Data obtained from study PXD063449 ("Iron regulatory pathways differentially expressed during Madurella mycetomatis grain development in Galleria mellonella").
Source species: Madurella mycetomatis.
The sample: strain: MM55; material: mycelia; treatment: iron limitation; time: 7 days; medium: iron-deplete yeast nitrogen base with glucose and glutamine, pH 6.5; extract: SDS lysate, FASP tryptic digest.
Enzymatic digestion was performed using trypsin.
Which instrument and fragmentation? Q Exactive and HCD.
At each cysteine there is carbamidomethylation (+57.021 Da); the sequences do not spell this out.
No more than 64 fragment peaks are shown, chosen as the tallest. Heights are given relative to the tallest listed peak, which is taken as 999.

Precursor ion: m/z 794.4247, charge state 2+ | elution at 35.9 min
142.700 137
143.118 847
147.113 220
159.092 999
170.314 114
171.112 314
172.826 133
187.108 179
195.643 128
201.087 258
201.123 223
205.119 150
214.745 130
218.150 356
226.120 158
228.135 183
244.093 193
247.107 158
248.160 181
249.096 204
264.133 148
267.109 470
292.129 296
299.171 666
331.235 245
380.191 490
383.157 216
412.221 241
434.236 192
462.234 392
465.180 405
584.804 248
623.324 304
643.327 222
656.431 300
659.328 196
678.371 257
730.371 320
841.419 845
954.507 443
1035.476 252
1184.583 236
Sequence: AVQYLHEIKDSVVS
How sure: 65%
Peak assignments: 143.118 = a2, 841.419 = b7, 299.171 = b3, 380.191 = LHE internal, 954.507 = b8, 462.234 = b4, 171.112 = b2, 434.236 = a4, 187.108 = y2-H2O, 205.119 = y2